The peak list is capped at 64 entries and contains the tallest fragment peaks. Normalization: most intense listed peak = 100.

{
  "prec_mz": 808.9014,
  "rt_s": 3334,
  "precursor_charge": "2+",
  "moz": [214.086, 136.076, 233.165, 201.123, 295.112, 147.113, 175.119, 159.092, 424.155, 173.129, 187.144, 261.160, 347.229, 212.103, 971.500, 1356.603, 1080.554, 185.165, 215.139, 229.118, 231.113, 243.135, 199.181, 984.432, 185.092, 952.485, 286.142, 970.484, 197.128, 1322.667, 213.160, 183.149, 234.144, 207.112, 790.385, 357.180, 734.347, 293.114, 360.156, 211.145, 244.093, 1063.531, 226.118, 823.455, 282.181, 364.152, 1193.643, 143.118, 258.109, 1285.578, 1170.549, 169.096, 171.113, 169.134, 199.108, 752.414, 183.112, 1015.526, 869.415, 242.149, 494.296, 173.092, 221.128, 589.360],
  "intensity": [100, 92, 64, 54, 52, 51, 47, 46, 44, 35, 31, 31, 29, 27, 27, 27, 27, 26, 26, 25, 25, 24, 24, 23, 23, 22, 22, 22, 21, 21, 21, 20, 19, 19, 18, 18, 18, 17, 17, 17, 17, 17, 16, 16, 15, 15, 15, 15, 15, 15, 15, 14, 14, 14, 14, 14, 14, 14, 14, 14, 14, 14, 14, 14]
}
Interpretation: FM[Oxidation]EIQEAYEILSK [almost certain, 99%]
Mods: oxidation on M2
Monoisotopic mass: 1615.7804 Da
Mass error: +4.9 ppm
Share of listed intensity explained: 30%
Backbone bonds with an ion: 10 of 12
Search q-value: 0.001
Neutral mass: 1615.788 Da
Annotated peaks: 136.08 imm. Y | 147.11 y1 | 231.11 b2-CH4SO | 234.14 y2 | 295.11 b2 | 347.23 y3 | 360.16 b3-CH4SO | 364.15 internal EAY | 424.16 b3 | 589.36 y5 | 752.41 y6 | 823.46 y7 | 952.49 y8 | 1063.53 y9-NH3 | 1080.55 y9 | 1193.64 y10 | 1322.67 y11

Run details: Enzymatic digestion was performed using trypsin. Which instrument? Orbitrap Fusion Lumos.